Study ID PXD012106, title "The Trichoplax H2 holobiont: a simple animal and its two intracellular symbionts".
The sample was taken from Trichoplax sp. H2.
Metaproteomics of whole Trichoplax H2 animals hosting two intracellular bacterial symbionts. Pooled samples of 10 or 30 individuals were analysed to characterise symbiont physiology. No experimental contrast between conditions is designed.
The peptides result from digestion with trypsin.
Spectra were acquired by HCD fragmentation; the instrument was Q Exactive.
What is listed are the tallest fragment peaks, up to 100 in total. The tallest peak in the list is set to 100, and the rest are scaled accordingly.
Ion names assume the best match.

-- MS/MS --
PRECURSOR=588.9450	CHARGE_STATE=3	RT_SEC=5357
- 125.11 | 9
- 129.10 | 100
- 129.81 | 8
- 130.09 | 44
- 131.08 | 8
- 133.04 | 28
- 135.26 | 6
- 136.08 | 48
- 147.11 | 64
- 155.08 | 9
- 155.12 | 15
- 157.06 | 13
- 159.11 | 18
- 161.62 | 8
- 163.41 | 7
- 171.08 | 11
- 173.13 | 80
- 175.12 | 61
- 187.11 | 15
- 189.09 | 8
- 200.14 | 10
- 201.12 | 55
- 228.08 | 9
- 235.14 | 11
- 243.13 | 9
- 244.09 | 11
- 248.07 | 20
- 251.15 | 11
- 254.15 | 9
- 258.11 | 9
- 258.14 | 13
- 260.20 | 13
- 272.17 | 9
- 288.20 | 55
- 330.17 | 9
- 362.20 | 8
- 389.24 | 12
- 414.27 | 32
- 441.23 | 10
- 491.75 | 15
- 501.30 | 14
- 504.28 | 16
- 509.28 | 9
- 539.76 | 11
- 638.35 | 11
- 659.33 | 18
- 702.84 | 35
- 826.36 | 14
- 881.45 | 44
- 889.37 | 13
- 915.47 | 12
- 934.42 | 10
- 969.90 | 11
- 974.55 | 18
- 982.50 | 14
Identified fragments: 147.11: y(1)+ | 159.11: y(3)++ | 414.27: y(4)+ | 501.30: y(5)+ | 638.35: y(6)+ | 881.45: y(9)+ | 441.23: y(9)++ | 982.50: y(10)+ | 491.75: y(10)++ | 659.33: y(13)++ | 702.84: y(14)++ | 826.36: y(16)++ | 201.12: b(2)+ | 129.10: y(1)-H2O+ | 130.09: y(1)-NH3+ | 173.13: a(2)+ | 171.08: int. ST-H2O | 189.09: int. ST | 244.09: int. GAD | 248.07: int. SC[Carbamidomethyl] | 133.04: imm(C(cam))
Plausible peptides:
  LSC[Carbamidomethyl]STSFTGADHSPAVK [near certain, 99%]
Chemical formula: C74H117N21O27S; Calculated monoisotopic mass: 1763.8148 Da; Precursor mass error: -0.9 ppm; Share of listed intensity explained: 57%; Backbone bonds with an ion: 11 of 16; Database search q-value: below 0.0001; Order not fixed by the main ion series: T5-F7, G9-D11, A15-V16